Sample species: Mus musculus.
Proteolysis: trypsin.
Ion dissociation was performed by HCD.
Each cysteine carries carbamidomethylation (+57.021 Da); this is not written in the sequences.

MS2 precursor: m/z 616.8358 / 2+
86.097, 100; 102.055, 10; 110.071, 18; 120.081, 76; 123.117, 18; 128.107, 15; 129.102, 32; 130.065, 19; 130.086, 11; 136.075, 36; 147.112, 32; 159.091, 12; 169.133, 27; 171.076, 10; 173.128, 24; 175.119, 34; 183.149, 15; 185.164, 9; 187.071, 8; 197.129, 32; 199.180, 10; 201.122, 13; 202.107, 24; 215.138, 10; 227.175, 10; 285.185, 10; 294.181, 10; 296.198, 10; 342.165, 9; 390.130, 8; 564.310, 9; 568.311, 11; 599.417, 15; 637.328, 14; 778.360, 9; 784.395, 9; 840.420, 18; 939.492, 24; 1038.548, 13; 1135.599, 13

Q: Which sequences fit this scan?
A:
#1 PPVVFEEFLR, probability 0.99

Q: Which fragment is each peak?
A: 175.119 y1, 564.310 y4, 840.420 y6, 939.492 y7, 1038.548 y8, 1135.599 y9, 568.311 y9^2, 294.181 b3, 296.198 PVV internal, 86.097 Imm-L/I, 102.055 Imm-E, 120.081 Imm-F

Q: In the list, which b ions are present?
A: b3.

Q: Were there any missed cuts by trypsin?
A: None present.

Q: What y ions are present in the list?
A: y1, y4, y6, y7, y8 and y9.

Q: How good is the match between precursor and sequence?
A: The calculated m/z comes out at 616.8373, for an error of -2.5 ppm.